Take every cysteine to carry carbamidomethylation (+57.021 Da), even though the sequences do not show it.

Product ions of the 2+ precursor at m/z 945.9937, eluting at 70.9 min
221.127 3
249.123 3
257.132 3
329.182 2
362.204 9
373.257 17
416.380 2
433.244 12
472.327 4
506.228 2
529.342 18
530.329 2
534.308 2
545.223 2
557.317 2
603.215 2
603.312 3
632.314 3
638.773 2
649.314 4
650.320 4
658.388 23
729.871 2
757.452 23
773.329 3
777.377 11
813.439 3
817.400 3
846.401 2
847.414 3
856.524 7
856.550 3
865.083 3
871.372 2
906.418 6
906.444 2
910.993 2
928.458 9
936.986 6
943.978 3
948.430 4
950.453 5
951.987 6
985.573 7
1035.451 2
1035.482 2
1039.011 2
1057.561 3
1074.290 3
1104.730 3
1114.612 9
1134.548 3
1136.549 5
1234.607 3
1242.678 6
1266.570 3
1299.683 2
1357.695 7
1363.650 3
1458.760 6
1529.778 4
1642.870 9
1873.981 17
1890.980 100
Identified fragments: 373.257 y3, 472.327 y4, 529.342 y5, 658.388 y6, 757.452 y7, 856.524 y8, 985.573 y9, 1114.612 y10, 1242.678 y11, 1357.695 y12, 1458.760 y13, 729.871 y13(2+), 1529.778 y14, 1642.870 y15, 249.123 b2, 362.204 b3, 433.244 b4, 649.314 b6, 777.377 b7, 906.418 b8, 1035.451 b9, 1134.548 b10, 221.127 a2, 936.986 parent-H2O(2+), 1890.980 parent
First choice: TFIATDQEEVVEGVVVR
Estimated probability: 0.99
Share of listed intensity explained: 69%; Bonds covered: 13 of 16; Neutral mass: 1889.973 Da; Stretches of unproven order: T1-F2, V15-R17

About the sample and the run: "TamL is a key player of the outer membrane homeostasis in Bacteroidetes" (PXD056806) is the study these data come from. Derived from Flavobacterium johnsoniae. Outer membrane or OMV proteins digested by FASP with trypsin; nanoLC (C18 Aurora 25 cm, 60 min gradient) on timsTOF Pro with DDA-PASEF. Recorded for this sample: medium: CYE medium. Digestion of the proteins employed trypsin. Recorded on timsTOF Pro.